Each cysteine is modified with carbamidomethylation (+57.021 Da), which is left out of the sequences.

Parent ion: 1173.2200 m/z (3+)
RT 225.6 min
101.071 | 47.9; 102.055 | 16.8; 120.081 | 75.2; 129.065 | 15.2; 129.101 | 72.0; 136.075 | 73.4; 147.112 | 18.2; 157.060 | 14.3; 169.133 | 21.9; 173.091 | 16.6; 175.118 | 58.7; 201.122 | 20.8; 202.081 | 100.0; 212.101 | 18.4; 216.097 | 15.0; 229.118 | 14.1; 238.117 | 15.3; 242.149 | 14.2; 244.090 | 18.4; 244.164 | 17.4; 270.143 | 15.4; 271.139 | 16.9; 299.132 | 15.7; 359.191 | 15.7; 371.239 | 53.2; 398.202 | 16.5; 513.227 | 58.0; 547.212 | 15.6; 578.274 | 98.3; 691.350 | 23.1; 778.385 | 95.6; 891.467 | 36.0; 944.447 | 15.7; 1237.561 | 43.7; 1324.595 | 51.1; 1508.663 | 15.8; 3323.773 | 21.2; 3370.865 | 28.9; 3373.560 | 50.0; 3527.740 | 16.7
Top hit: SNLDPSNVDSLFYAAQASQALSGCEISISNETK picked at isotope +1
Match probability: 0.80
Measured neutral mass: 3516.638 Da (M+1 peak)
Fragment ions: 147.112 y1+, 578.274 y5+, 691.350 y6+, 778.385 y7+, 891.467 y8+, 1237.561 y11+, 1324.595 y12+, 202.081 b2+, 129.101 y1-H2O+, 359.191 y3-H2O+, 201.122 int(SL), 216.097 int(SQ), 229.118 int(LD), 244.090 int(NE), 271.139 int(AAQ), 299.132 int(PSN), 398.202 int(PSNV), 513.227 int(PSNVD), 101.071 imm(Q), 102.055 imm(E), 120.081 imm(F), 136.075 imm(Y)

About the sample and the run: Organism of origin: Homo sapiens. Experimental condition: strain: HUVEC (primary human umbilical vein endothelial cells); material: endothelial cells; treatment: interleukin 1-beta; extract: nuclear protein fraction; method: label-free DDA, Q Exactive. The proteins had been digested by trypsin. The method of fragmentation was HCD.